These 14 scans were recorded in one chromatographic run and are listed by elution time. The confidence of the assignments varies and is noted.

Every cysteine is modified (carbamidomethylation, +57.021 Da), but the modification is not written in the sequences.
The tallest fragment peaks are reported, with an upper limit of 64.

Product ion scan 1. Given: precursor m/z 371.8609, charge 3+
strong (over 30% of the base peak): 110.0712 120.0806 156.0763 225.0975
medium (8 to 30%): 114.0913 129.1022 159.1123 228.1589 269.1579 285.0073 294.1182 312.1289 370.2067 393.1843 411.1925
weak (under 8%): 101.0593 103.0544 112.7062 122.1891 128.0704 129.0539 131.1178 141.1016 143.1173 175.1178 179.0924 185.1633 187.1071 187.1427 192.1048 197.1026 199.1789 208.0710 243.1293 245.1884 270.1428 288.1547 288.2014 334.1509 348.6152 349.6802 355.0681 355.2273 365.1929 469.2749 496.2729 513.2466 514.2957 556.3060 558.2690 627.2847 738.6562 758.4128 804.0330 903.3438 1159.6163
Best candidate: SHSVFSVTIH
ID confidence: high, 99%
Fragment assignments: immonium H = 110.0712 | immonium F = 120.0806 | y1 = 156.0763 | internal SV-CO = 159.1123 | internal SV = 187.1071 | a2 = 197.1026 | b2 = 225.0975 | y2 = 269.1579 | internal SVT-H2O = 270.1428 | internal SVT = 288.1547 | b3-H2O = 294.1182 | b3 = 312.1289 | y3 = 370.2067 | b4-H2O = 393.1843 | b4 = 411.1925 | y4 = 469.2749 | y5 = 556.3060 | b5 = 558.2690 | b6-H2O = 627.2847

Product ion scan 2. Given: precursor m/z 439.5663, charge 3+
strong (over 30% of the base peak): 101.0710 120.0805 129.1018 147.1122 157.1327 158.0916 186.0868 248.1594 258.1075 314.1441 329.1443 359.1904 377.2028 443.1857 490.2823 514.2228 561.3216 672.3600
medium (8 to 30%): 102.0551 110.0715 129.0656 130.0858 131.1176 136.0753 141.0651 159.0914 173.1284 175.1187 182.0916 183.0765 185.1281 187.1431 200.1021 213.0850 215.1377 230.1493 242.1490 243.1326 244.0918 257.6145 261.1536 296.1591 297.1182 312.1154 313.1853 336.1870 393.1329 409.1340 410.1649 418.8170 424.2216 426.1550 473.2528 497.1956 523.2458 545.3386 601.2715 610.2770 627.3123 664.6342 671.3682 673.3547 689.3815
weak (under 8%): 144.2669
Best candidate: NAQEALQAIETK picked at isotope +1
ID confidence: high, 99%
Fragment assignments: immonium Q = 101.0710 | immonium E = 102.0551 | y1-H2O = 129.1018 | y1-NH3 = 130.0858 | y1 = 147.1122 | internal AL-CO = 157.1327 | a2 = 158.0916 | internal AL = 185.1281 | b2 = 186.0868 | internal AQ = 200.1021 | internal IE-CO = 215.1377 | y2-H2O = 230.1493 | internal LQ = 242.1490 | internal IE = 243.1326 | y2 = 248.1594 | internal QE = 258.1075 | b3-NH3 = 297.1182 | internal ALQ = 313.1853 | b3 = 314.1441 | internal AQE = 329.1443 | y6-H2O^2+ = 336.1870 | y3-H2O = 359.1904 | y3 = 377.2028 | b4-NH3 = 426.1550 | b4 = 443.1857 | y4-NH3 = 473.2528 | y4 = 490.2823 | b5-NH3 = 497.1956 | b5 = 514.2228 | y5 = 561.3216 | b6-NH3 = 610.2770 | b6 = 627.3123 | y6-H2O = 671.3682 | y6-NH3 = 672.3600 | y6 = 689.3815

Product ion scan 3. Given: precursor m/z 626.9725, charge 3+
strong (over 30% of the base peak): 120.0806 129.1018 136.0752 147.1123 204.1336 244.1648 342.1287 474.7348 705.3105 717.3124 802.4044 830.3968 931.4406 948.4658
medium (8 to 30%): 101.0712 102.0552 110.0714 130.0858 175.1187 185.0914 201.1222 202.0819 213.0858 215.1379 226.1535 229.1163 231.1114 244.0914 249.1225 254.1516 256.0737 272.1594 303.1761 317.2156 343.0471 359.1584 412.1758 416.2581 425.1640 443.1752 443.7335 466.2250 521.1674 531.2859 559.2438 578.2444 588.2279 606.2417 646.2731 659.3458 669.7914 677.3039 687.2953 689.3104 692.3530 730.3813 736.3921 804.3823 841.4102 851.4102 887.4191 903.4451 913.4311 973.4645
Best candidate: ASLAQGFTEDQAQDIQR picked at isotope +1
ID confidence: high, 99%
Fragment assignments: immonium Q = 101.0712 | immonium E = 102.0552 | immonium F = 120.0806 | y1 = 175.1187 | a3 = 244.1648 | b3-H2O = 254.1516 | b3 = 272.1594 | y2 = 303.1761 | y3 = 416.2581 | y4 = 531.2859 | y5 = 659.3458 | y6 = 730.3813 | y7-NH3 = 841.4102 | y15-H2O^2+ = 851.4102 | b9-H2O = 887.4191 | y8 = 973.4645

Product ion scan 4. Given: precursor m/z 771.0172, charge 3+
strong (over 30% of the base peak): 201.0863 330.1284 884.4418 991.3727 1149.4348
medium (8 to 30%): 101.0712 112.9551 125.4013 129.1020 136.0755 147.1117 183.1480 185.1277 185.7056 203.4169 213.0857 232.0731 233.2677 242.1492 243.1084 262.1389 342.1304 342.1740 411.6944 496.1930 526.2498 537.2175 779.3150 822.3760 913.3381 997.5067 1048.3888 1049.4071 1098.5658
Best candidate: LAM(ox)TFNQVIQTGPDEEGSDDK
ID confidence: fairly high, 90%
Fragment assignments: immonium Q = 101.0712 | y1-H2O = 129.1020 | y1 = 147.1117 | b2 = 185.1277 | y2 = 262.1389 | internal NQV = 342.1740 | y9^2+ = 496.1930 | y7 = 779.3150 | b7 = 822.3760 | y9 = 991.3727 | y10 = 1048.3888 | y11 = 1149.4348

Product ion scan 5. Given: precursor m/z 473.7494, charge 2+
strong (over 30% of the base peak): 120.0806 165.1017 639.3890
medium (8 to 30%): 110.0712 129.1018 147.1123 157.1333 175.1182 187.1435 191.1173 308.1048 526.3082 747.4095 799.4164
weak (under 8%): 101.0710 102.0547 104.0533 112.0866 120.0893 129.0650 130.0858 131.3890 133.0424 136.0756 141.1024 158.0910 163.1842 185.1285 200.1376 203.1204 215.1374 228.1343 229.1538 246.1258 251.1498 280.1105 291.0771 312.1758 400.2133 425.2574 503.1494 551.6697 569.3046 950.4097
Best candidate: FCLTLHR
ID confidence: high, 99%
Fragment assignments: immonium H = 110.0712 | immonium R-NH3 = 112.0866 | immonium F = 120.0806 | immonium C(cam) = 133.0424 | y1-NH3 = 158.0910 | y1 = 175.1182 | internal LT-CO = 187.1435 | internal LT = 215.1374 | internal LH = 251.1498 | a2 = 280.1105 | b2 = 308.1048 | y2 = 312.1758 | y6^2+ = 400.2133 | y3 = 425.2574 | y4 = 526.3082 | y5 = 639.3890 | y6 = 799.4164

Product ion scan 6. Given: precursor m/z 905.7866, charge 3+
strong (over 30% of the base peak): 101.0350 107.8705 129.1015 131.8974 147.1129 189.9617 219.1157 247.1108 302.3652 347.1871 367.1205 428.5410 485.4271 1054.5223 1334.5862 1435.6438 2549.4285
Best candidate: M(ox)VPKPEEINLLTGESDTQQIEAEK
ID confidence: fairly high, 90%
Fragment assignments: y1-H2O = 129.1015 | y1 = 147.1129 | a2 = 219.1157 | b2 = 247.1108 | y3 = 347.1871 | b9 = 1054.5223 | y12 = 1334.5862 | y13 = 1435.6438

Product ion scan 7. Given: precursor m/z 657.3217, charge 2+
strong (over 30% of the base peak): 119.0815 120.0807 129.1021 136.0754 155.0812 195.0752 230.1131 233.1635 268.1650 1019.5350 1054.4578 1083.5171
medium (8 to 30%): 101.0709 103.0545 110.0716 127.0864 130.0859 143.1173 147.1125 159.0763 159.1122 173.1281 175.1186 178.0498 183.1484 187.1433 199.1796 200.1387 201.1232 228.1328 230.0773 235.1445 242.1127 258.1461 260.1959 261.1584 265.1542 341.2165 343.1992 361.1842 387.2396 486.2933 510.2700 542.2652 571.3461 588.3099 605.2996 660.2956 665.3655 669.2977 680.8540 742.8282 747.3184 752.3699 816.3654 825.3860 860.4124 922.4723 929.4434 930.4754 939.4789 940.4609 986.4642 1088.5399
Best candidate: TQPGLFAEM(ox)FR picked at isotope +1
ID confidence: high, 99%
Fragment assignments: immonium Q = 101.0709 | immonium F = 120.0807 | y1 = 175.1186 | b2 = 230.1131 | internal PGL = 268.1650 | y9^2+ = 542.2652 | y5-CH4SO = 605.2996 | y5 = 669.2977 | y6-CH4SO = 752.3699 | y6 = 816.3654 | y8-CH4SO = 922.4723 | y7 = 929.4434 | y8 = 986.4642 | y9 = 1083.5171

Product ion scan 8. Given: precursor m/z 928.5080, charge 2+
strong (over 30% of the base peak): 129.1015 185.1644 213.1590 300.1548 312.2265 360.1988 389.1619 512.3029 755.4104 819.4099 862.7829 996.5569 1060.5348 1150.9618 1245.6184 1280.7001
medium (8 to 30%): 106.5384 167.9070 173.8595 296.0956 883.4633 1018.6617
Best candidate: VLVAEVNALQGM(ox)AAIGQR
ID confidence: fairly high, 90%
Fragment assignments: a2 = 185.1644 | b2 = 213.1590 | internal VAE = 300.1548 | b3 = 312.2265 | y3 = 360.1988 | b5 = 512.3029 | y8-CH4SO = 755.4104 | y8 = 819.4099 | y10-CH4SO = 996.5569 | y10 = 1060.5348 | y12 = 1245.6184 | y13-CH4SO = 1280.7001

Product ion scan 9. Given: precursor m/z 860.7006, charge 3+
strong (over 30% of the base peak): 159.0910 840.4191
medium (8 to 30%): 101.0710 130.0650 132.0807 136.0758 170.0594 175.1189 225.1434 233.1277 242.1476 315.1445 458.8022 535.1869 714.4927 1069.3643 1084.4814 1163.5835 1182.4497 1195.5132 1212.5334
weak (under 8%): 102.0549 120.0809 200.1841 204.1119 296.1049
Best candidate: CYKDEDEELWQEDPYEYIR
ID confidence: fairly high, 90%
Fragment assignments: immonium Q = 101.0710 | immonium E = 102.0549 | immonium Y = 136.0758 | immonium W = 159.0910 | y1 = 175.1189 | a2 = 296.1049 | internal WQ = 315.1445 | b8^2+ = 535.1869 | y6 = 840.4191 | b8 = 1069.3643 | y8 = 1084.4814 | b9 = 1182.4497 | y9-NH3 = 1195.5132 | y9 = 1212.5334

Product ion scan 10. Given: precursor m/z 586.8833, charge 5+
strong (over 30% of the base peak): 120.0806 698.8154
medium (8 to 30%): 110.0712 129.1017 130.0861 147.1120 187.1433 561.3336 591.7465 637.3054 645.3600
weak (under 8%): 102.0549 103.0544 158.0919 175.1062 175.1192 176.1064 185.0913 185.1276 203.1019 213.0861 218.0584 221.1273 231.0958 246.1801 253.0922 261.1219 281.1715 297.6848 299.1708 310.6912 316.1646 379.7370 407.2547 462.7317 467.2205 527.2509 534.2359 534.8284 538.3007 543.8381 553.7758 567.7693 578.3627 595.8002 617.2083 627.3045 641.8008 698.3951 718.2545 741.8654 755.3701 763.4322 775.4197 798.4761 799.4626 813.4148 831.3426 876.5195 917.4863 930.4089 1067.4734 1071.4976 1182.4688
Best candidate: TLDHVLTHGCFDIFTTEEDHPFAVK picked at isotope +1
ID confidence: high, 99%
Fragment assignments: immonium E = 102.0549 | immonium H = 110.0712 | immonium F = 120.0806 | y1-H2O = 129.1017 | y1-NH3 = 130.0861 | y1 = 147.1120 | internal TT-CO = 175.1062 | internal TT-H2O = 185.0913 | a2 = 187.1433 | internal TT = 203.1019 | internal TE-H2O = 213.0861 | internal GC = 218.0584 | internal TE = 231.0958 | y2 = 246.1801 | internal DH = 253.0922 | y5^2+ = 281.1715 | internal PFA = 316.1646 | y8-H2O^2+ = 462.7317 | b4 = 467.2205 | y9-H2O^2+ = 527.2509 | y5 = 561.3336 | b10^2+ = 567.7693 | y11^2+ = 637.3054 | y6 = 698.3951 | b12^2+ = 698.8154 | b13^2+ = 755.3701 | y7 = 813.4148 | b8 = 917.4863 | y9 = 1071.4976

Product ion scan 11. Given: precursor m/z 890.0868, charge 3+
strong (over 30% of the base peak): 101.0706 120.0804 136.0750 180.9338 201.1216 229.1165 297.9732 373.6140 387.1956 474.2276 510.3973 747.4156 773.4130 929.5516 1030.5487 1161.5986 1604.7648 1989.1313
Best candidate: MTTQSPLNQSSM(ox)NAMGSLSVLSPDR
ID confidence: low, 40%
Other contenders: M(ox)TTQSPLNQSSMNAMGSLSVLSPDR (very low, 20%)
The peaks do not settle the modification site.
Fragment assignments (top candidate): immonium Q = 101.0706 | y3 = 387.1956 | y4 = 474.2276 | y7 = 773.4130 | y10 = 1030.5487 | y11 = 1161.5986

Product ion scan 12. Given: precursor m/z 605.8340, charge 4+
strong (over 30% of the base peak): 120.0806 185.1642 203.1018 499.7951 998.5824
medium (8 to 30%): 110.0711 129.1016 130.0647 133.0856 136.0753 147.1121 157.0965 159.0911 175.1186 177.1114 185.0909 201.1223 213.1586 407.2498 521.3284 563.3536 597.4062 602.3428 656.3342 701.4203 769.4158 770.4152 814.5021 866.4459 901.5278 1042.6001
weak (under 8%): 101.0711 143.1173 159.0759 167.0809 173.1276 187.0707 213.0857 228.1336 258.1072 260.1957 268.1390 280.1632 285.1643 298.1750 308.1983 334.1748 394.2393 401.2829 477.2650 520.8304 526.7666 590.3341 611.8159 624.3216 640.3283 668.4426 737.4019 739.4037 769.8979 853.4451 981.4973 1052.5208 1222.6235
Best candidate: ISSRPDLLPDFHCTLAPVLIR
ID confidence: high, 98%
Fragment assignments: immonium H = 110.0711 | immonium F = 120.0806 | a2 = 173.1276 | y1 = 175.1186 | b2 = 201.1223 | y3 = 401.2829 | y10^2+ = 590.3341 | y5 = 597.4062 | b6 = 656.3342 | y6 = 668.4426 | b7 = 769.4158 | y13^2+ = 769.8979 | y9 = 1042.6001

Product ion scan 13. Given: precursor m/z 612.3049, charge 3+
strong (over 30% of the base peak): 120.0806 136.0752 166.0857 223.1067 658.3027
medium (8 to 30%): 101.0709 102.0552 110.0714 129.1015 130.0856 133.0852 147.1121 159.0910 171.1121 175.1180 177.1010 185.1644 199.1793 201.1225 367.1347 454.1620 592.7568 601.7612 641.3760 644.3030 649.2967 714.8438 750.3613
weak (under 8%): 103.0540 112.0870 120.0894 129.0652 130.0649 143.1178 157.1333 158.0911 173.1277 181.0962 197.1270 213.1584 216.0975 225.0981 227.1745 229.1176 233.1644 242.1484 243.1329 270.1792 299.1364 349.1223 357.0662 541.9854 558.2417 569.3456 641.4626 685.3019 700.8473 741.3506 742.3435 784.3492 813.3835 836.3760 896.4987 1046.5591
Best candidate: DNHSPEIQHGSLLALGF
ID confidence: high, 99%
Fragment assignments: immonium Q = 101.0709 | immonium E = 102.0552 | immonium H = 110.0714 | immonium F = 120.0806 | internal LG-CO = 143.1178 | y1 = 166.0857 | internal LG = 171.1121 | internal SL-CO = 173.1277 | internal LL-CO = 199.1793 | internal SL = 201.1225 | y2 = 223.1067 | internal HS = 225.0981 | internal LL = 227.1745 | internal IQ = 242.1484 | internal EI = 243.1329 | b3-H2O = 349.1223 | b3 = 367.1347 | b4 = 454.1620 | b10^2+ = 558.2417 | b11-H2O^2+ = 592.7568 | b11^2+ = 601.7612 | b12-H2O^2+ = 649.2967 | b12^2+ = 658.3027 | b13^2+ = 714.8438 | b14-H2O^2+ = 741.3506 | b14^2+ = 750.3613 | y9-H2O = 896.4987

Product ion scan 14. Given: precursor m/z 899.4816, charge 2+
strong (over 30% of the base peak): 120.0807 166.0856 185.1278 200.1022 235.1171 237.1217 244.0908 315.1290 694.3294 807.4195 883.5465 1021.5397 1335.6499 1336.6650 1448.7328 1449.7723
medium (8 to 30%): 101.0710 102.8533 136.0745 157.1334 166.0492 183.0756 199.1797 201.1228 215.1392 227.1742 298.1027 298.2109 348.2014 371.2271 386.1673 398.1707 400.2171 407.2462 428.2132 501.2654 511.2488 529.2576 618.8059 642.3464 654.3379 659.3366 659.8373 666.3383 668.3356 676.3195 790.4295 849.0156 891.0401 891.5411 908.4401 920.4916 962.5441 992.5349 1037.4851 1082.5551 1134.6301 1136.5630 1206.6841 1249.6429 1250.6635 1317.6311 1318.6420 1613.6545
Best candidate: AQDITLPHLCSVLLAF
ID confidence: high, 99%
Fragment assignments: immonium Q = 101.0710 | immonium F = 120.0807 | internal LA-CO = 157.1334 | y1 = 166.0856 | b2-NH3 = 183.0756 | internal LA = 185.1278 | internal LL-CO = 199.1797 | b2 = 200.1022 | internal IT = 215.1392 | internal LL = 227.1742 | internal PH = 235.1171 | y2 = 237.1217 | internal QD = 244.0908 | b3-NH3 = 298.1027 | internal LLA = 298.2109 | b3 = 315.1290 | internal LPH = 348.2014 | a4 = 400.2171 | b4 = 428.2132 | a5 = 501.2654 | b5-H2O = 511.2488 | b5 = 529.2576 | b11^2+ = 618.8059 | b6 = 642.3464 | b12-H2O^2+ = 659.3366 | b12-NH3^2+ = 659.8373 | b12^2+ = 668.3356 | internal PHLCSV = 694.3294 | b12-NH3 = 1318.6420 | b12 = 1335.6499 | b13 = 1448.7328

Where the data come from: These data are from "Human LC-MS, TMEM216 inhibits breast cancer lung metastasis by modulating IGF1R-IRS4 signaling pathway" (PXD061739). The analysed material came from Homo sapiens. The study examines how TMEM216 restrains breast cancer lung metastasis through IGF1R-IRS4 signaling. To find TMEM216-associated proteins, Flag-tagged TMEM216 was expressed in 293FT cells, affinity-purified, and the eluate was resolved by SDS-PAGE and analyzed by mass spectrometry. Only a single run is deposited. Anti-Flag affinity purification from Flag-TMEM216 293FT cell extracts, SDS-PAGE with Coomassie staining, band excision, trypsin digestion, nanoLC-MS/MS on Q Exactive, MASCOT search. Conditions of this sample: strain: 293FT; material: cells; genotype: Flag-TMEM216 expression; treatment: Flag pull-down, bait TMEM216; extract: anti-Flag affinity eluate, SDS-PAGE gel band. The protein sample was treated with trypsin for digestion. How were the spectra acquired? On Q Exactive, using HCD.